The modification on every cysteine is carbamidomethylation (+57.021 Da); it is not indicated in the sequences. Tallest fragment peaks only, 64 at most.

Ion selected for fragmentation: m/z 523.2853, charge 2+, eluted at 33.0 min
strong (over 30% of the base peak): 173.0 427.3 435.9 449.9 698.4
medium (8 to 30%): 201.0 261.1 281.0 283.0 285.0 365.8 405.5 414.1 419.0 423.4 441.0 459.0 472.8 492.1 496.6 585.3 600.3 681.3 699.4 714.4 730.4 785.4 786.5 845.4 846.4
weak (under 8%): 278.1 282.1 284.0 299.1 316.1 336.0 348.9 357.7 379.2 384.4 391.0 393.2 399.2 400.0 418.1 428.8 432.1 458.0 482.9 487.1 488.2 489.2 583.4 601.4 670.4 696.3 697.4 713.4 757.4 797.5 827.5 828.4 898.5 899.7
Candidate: TVDRKNALE
Posterior probability: 0.99
Alternative assignments: n/a
Modified residues: none
Calculated monoisotopic mass: 1044.5564 Da
Bond coverage: 7 of 8
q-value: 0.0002
Species: Schizosaccharomyces pombe
Order taken from the database: R4-K5
Fragment annotation: a2 173.0, b2 201.0, y2 261.1, b3 316.1, y6^2 365.8, y7^2 423.4, b8^2 449.9, y8^2 472.8, b5-NH3 583.4, b5 600.3, b5 isotope 601.4, b6-H2O 696.3, y6-NH3 713.4, b6 714.4, y6 730.4, a7 757.4, b7 785.4, b7 isotope 786.5, y7-H2O 827.5, y7-NH3 828.4, y7 845.4, y7 isotope 846.4, b8 898.5

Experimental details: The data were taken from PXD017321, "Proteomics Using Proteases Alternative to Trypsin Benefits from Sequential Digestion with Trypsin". Material from Schizosaccharomyces pombe OY26 was analysed. Experimental condition: strain: oy26; material: whole cell lysate; extract: in-gel digest with GluC. Protease: Glu-C. Fragmentation was carried out by CID, with LTQ Orbitrap Elite as the instrument. Fragment tolerance: 0.5 m/z.